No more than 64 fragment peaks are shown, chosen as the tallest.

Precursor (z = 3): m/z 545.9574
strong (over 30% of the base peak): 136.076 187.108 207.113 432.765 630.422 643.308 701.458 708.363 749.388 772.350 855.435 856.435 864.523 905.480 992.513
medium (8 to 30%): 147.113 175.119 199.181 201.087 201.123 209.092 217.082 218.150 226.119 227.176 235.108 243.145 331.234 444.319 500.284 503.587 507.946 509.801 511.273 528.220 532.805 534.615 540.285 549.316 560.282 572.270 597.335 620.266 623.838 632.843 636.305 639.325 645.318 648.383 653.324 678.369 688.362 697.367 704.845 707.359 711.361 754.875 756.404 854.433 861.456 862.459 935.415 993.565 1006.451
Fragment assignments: 147.113 [y1 +K]; 218.150 [y2 +A]; 331.234 [y3 +L]; 444.319 [y4 +L]; 630.422 [y5 +K[Carboxymethyl]]; 701.458 [y6 +A]; 864.523 [y7 +Y]; 432.765 [y7^2+]; 993.565 [y8 +E]; 532.805 [y9^2+ +A]; 632.843 [y11^2+ +EA]; 697.367 [y12^2+ +E]; 507.946 [y13^3+ +K]; 243.145 [b2 +NK]; 572.270 [b5 +EEA]; 643.308 [b6 +A]; 772.350 [b7 +E]; 935.415 [b8 +Y]; 1006.451 [b9 +A]; 653.324 [b11^2+ +K[Carboxymethyl]L]; 201.123 [y2-17]; 623.838 [y11-18^2+]; 688.362 [y12-18^2+]; 226.119 [b2-17]; 540.285 [p-17^3+]; 199.181 [internal LL-28]; 201.087 [internal EA]; 207.113 [internal YA-28]; 227.176 [internal LL]; 235.108 [internal YA]; 136.076 [imm. Y]
First choice: NKEEAAEYAK[Carboxymethyl]LLAK
Posterior probability: 75%

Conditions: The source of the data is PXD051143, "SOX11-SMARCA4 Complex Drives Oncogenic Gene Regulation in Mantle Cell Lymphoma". Species of origin: Homo sapiens. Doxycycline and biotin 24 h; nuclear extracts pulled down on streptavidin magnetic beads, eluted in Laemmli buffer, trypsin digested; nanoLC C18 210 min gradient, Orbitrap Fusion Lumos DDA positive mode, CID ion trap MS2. Protein cleavage by trypsin. Precursors were fragmented using HCD; instrument: Orbitrap Fusion Lumos.